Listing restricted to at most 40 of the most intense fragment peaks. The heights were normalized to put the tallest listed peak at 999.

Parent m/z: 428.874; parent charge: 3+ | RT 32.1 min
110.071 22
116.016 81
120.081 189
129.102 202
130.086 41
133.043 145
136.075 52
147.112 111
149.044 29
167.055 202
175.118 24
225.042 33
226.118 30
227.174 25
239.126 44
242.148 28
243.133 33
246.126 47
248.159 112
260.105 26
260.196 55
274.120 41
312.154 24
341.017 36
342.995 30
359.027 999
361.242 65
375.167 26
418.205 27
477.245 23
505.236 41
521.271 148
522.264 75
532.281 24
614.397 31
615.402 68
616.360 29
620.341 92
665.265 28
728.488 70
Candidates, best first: {"DKGGFC(cam)VC(cam)LTK": 0.99}
Molecular formula: C54H89N15O17S2 | Calculated monoisotopic mass: 1283.6002 Da | Intensity explained: 37% | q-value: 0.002 | Protein: Profilin (LOC116300304, A0A6P8IC35) | Precursor neutral mass: 1283.600 Da | Residues the ladder does not order: D1-F5
Peak annotations: 120.081 (imm F); 129.102 (y(1)-H2O); 130.086 (y(1)-NH3); 133.043 (imm C(cam)); 147.112 (y(1)); 226.118 (b(2)-H2O); 248.159 (y(2)); 361.242 (y(3)); 375.167 (int C(cam)LT); 477.245 (a(5)); 505.236 (b(5)); 521.271 (y(4)); 620.341 (y(5)); 665.265 (b(6))

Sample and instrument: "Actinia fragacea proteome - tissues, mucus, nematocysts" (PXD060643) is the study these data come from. The sample was taken from Actinia fragacea. Sample details: extract: SDT buffer protein extract, trypsin digest. Cleaved with trypsin. Instrument used: Q Exactive HF.